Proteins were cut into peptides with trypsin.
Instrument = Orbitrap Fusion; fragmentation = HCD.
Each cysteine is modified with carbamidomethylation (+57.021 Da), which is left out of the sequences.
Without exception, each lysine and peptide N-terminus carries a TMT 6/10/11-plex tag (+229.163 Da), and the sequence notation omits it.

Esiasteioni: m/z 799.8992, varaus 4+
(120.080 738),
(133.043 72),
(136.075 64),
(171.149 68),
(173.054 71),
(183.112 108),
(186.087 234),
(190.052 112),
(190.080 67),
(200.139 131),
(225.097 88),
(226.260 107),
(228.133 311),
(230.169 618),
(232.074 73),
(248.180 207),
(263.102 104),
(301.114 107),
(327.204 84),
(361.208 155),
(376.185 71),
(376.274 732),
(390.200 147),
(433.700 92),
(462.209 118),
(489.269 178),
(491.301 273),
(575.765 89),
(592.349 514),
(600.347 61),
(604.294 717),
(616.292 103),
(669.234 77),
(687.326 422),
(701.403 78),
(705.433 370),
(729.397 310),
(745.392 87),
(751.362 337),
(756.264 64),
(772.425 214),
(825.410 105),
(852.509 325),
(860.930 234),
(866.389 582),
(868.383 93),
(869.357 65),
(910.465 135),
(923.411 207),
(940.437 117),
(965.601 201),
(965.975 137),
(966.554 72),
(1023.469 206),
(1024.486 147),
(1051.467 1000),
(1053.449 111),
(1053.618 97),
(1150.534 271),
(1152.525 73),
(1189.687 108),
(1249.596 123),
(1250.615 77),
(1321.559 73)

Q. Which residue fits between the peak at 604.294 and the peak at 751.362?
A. A difference of 147.068 is observed; it matches phenylalanine (F), residue mass 147.068.

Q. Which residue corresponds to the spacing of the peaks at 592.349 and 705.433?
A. Delta = 113.084; match: leucine or isoleucine (L/I) (residue mass 113.084).

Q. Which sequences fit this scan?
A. MQDFDGQVVQVACGQDHSLFLTDK
Certainty: secure, 99%
Could also be: n/a

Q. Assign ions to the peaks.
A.
Imm-F: 120.08
Imm-C(cam): 133.04
int(DG): 173.05
int(GQ): 186.09
int(QV-28): 200.14
int(HS): 225.10
int(QV): 228.13
cleaved tag: 230.17
int(AC): 232.07
int(DF): 263.10
int(DGQ): 301.11
int(QVV): 327.20
b1: 361.21
y1: 376.27
b2: 489.27
y2: 491.30
y3: 592.35
b3: 604.29
y4: 705.43
y11(2+): 745.39
b4: 751.36
y12(2+): 825.41
y5: 852.51
y13(2+): 860.93
b5: 866.39
y14(2+): 910.47
b6: 923.41
y15-17(2+): 965.98
a7: 1023.47
b7: 1051.47
b8: 1150.53
y8: 1189.69
b9: 1249.60

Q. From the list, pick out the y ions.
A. y1, y2, y3, y4, y5, y8, y11, y12, y13 and y14.

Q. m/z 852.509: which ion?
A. m/z 852.509 is labelled y5, which refers to the last 5 residues (FLTDK), charge 1+.

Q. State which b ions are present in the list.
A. b1, b2, b3, b4, b5, b6, b7, b8 and b9.

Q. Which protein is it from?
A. RCC1-like G exchanging factor-like protein (RCC1L, Q96I51), residues 225 to 248.